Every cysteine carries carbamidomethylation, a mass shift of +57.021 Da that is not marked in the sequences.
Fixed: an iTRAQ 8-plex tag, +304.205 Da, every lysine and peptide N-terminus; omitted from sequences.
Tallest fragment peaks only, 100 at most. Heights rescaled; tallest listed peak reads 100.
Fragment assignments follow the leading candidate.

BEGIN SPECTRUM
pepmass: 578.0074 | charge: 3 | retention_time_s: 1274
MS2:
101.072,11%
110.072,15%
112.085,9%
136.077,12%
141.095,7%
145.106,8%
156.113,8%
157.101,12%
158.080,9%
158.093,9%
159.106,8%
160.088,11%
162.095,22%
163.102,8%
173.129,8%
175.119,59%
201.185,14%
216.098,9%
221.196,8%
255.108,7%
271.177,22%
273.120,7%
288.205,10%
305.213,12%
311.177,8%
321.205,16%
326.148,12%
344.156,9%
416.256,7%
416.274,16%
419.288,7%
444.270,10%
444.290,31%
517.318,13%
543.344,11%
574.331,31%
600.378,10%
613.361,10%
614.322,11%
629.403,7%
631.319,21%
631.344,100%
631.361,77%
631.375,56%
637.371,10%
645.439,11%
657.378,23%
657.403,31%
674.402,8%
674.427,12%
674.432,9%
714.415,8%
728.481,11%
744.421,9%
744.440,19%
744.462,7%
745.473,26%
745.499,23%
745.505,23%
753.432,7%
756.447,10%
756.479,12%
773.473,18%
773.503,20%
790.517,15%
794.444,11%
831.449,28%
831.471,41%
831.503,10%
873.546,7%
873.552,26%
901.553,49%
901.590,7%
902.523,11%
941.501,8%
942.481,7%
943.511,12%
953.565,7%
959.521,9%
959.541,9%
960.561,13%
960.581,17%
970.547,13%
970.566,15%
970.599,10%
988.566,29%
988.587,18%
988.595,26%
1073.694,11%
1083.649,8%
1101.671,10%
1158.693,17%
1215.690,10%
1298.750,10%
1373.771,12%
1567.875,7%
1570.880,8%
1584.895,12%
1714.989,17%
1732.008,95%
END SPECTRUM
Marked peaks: {"101.072": "Imm-Q", "158.093": "y1-NH3", "175.119": "y1", "216.098": "internal-GGT", "271.177": "y2-NH3", "273.120": "internal-GGTG", "288.205": "y2", "305.213": "whole tag", "416.256": "y4", "517.318": "y5", "574.331": "y6", "600.378": "b3-NH3", "614.322": "y7-NH3", "631.344": "y7", "657.403": "b4-NH3", "674.427": "b4", "744.440": "y8", "745.499": "a5", "756.479": "b5-NH3", "773.503": "b5", "831.471": "y9", "901.553": "b6", "959.521": "y10", "970.566": "b7-H2O", "988.587": "b7", "1083.649": "b8-H2O", "1101.671": "b8", "1158.693": "b9", "1298.750": "b11-H2O", "1373.771": "b12", "1732.008": "precursor"}
Proposed peptides:
* RVGGVQSLGGTGALR [99%]
Formula: C66[13C]7H130N25[15N]O22
Calculated mass: 1731.0058 Da
Error: -3.1 ppm
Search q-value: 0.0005
Protein match: Aspartate aminotransferase (GOT1, A0ABI7YEG4)
Measured neutral mass: 1731.000 Da
Stretches of unproven order: R1-G4

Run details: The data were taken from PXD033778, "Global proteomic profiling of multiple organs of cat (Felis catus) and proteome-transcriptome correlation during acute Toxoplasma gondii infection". This sample is of Felis catus origin. Sample conditions: time: 7 days post-infection. The proteins had been digested by trypsin. For these measurements the instrument was TripleTOF 5600.